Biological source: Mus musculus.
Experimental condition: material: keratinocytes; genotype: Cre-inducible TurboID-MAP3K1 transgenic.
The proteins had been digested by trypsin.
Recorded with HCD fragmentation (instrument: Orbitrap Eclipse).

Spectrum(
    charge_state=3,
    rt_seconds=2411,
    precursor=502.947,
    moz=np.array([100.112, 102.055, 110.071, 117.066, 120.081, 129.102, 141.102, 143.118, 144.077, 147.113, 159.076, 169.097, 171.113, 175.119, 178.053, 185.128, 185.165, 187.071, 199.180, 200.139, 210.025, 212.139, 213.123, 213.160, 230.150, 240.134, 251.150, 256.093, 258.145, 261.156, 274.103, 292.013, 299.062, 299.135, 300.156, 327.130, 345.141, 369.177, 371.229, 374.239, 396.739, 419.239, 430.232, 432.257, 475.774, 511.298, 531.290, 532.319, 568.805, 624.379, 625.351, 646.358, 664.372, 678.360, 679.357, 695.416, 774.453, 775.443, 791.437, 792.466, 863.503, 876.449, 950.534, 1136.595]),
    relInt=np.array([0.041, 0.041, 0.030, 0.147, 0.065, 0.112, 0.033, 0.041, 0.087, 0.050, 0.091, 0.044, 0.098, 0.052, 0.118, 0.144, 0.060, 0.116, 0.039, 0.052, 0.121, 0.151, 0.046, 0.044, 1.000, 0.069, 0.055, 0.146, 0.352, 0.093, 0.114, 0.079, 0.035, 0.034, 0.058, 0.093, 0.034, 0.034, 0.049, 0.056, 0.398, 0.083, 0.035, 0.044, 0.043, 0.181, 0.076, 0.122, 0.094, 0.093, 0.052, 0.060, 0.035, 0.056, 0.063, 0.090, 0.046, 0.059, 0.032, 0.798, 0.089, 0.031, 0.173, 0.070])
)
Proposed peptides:
  [+57.0215]-SLLGESAPALHLNK (70%)
Peak identities: 102.055 is imm. E; 110.071 is imm. H; 117.066 is a1; 129.102 is y1-H2O; 141.102 is int(AP-CO); 143.118 is int(LG-CO); 147.113 is y1; 159.076 is int(SA); 169.097 is int(AP); 171.113 is int(LG); 185.128 is int(AL); 187.071 is int(GE); 230.150 is a2; 240.134 is b2-H2O; 251.150 is int(LH); 256.093 is int(GES-H2O); 258.145 is b2; 261.156 is y2; 274.103 is int(GES); 300.156 is int(LGE); 345.141 is int(GESA); 371.229 is b3; 374.239 is y3; 396.739 is y7^2; 419.239 is int(PALH); 432.257 is y8^2; 475.774 is y9^2; 511.298 is y4; 531.290 is y10-H2O^2; 532.319 is int(PALHL); 568.805 is y11^2; 624.379 is y5; 625.351 is y12^2; 695.416 is y6; 775.443 is y7-NH3; 792.466 is y7; 863.503 is y8; 950.534 is y9; 1136.595 is y11